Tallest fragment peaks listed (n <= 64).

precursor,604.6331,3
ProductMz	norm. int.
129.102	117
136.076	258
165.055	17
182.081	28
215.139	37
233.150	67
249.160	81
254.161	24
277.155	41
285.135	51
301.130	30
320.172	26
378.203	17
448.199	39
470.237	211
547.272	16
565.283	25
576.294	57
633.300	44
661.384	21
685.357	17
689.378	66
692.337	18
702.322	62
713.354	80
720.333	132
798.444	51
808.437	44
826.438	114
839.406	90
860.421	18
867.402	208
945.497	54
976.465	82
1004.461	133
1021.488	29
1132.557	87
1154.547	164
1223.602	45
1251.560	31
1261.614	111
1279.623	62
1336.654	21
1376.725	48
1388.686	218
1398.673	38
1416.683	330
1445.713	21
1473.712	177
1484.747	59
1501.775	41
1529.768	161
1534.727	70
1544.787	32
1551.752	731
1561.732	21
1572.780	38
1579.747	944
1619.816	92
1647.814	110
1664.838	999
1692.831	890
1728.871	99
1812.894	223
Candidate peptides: {"PRTDYSFHKFHYLT": 0.98}
Elemental formula: C86H118N22O22; Theoretical neutral mass: 1810.8791 Da; Error: -0.9 ppm; Intensity explained: 75%; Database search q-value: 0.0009; Measured neutral mass: 1810.877 Da; Order taken from the database: P1-R2, T3-D4
Annotation: a13+ (1664.838); b12+ (1579.747); b13+ (1692.831); a12+ (1551.752); b11+ (1416.683); imm Y (136.076); a11+ (1388.686); b4+ (470.237); b7+ (867.402); b8+ (1004.461); b6+ (720.333); b10-H2O+ (1261.614); a7+ (839.406); b9+ (1132.557); a8+ (976.465); int. YL-CO (249.160); y2+ (233.150); b10+ (1279.623); b6-H2O+ (702.322); int. KFHY (576.294); y7+ (945.497); int. FH (285.135); y6+ (808.437); b5+ (633.300); int. YL (277.155); int. FHY (448.199); b11-H2O+ (1398.673); y2-H2O+ (215.139); int. HY (301.130); b2+ (254.161); b12-H2O+ (1561.732); a6+ (692.337); y3-H2O+ (378.203)

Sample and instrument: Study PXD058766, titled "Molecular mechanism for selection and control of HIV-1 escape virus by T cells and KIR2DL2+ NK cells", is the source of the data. Species listed for the study: Homo sapiens and Human immunodeficiency virus 1. Experimental condition: strain: CD4.221-C*12:02; material: B lymphoblastoid cells; treatment: HIV-1 NL4-3 PolV472A infection; genotype: virus Pol V472A mutant; time: 3 days post infection; extract: HLA class I peptides (W6/32 immunoprecipitation); fraction: even fraction pool. Was there a digestion step? No, the peptides were measured without protease treatment. The measurements were made on Q Exactive HF.